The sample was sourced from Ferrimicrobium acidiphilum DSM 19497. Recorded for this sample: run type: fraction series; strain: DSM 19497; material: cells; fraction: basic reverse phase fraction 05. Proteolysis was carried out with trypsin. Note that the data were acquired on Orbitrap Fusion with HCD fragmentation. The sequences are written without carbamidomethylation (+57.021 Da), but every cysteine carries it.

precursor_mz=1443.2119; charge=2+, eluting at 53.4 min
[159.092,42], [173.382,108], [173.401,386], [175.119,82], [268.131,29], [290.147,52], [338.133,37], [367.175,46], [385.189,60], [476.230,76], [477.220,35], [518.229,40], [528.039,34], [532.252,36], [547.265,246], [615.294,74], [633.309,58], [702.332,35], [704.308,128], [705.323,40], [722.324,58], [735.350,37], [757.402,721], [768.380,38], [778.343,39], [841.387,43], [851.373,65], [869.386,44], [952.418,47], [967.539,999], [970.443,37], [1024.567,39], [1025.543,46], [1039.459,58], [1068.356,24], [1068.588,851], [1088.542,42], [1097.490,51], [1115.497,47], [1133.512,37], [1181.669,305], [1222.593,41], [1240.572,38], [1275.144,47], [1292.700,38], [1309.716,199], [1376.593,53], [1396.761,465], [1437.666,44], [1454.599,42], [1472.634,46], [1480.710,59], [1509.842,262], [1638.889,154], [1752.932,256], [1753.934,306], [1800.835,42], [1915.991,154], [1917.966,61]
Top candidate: SYSPTWFTYNELSQITPLPIAWDR - 0.99
Mass error: +0.7 ppm
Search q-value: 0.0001
Protein: Periplasmic oligopeptide-binding protein (oppA, A0A0D8FXN5)
Location: 191-214
Protein's organism: Ferrimicrobium acidiphilum
Order taken from the database: S1-S3, P4-W6, P17-L18, P19-I20
Annotated peaks:
- 159.092: imm W
- 175.119: y1
- 290.147: y2
- 338.133: b3
- 367.175: int(PTW-H2O)
- 385.189: int(PTW)
- 476.230: y3
- 518.229: b5-H2O
- 547.265: y4
- 633.309: int(PTWFT)
- 704.308: b6-H2O
- 722.324: b6
- 757.402: y6
- 841.387: a7
- 851.373: b7-H2O
- 869.386: b7
- 952.418: b8-H2O
- 967.539: y8
- 970.443: b8
- 1068.588: y9
- 1115.497: b9-H2O
- 1181.669: y10
- 1292.700: y11-NH3
- 1309.716: y11
- 1376.593: b11
- 1396.761: y12
- 1472.634: b12-NH3
- 1509.842: y13
- 1638.889: y14
- 1752.932: y15
- 1753.934: y15 13C
- 1915.991: y16